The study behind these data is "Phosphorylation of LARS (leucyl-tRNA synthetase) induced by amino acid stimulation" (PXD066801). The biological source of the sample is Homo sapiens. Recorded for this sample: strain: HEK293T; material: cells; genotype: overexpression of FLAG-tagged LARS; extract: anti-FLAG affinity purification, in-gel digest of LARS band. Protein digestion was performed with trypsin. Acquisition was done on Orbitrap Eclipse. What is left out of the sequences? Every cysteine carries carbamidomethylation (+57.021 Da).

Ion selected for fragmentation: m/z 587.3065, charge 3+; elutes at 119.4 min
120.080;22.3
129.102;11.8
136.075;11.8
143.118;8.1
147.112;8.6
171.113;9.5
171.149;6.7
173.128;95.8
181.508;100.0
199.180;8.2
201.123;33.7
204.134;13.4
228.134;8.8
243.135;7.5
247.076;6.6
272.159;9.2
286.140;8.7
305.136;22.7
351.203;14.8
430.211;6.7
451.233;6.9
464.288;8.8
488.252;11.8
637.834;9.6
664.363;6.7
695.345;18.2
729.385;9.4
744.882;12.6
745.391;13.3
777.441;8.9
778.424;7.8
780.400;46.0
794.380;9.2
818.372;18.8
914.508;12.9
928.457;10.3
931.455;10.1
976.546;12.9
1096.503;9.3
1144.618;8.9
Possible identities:
1. SIAVDMTQHLAEIFGK - very high
Molecular formula: C78H126N20O24S
Monoisotopic mass: 1758.8975 Da
Share of listed intensity explained: 57%
Bonds covered: 11 of 15
Precursor neutral mass: 1758.898 Da
Termini: one end was not made by the enzyme
Peak assignments:
120.080 F immonium
129.102 y1-18
143.118 int AV-28
147.112 y1
171.113 int AV
173.128 a2
201.123 b2
204.134 y2
243.135 int EI
247.076 int DM
272.159 b3
286.140 int AVD
351.203 y3
451.233 int HLAE
464.288 y4
637.834 y11(2+)
664.363 y6
695.345 y12(2+)
744.882 y13(2+)
777.441 y7
780.400 y14(2+)
914.508 y8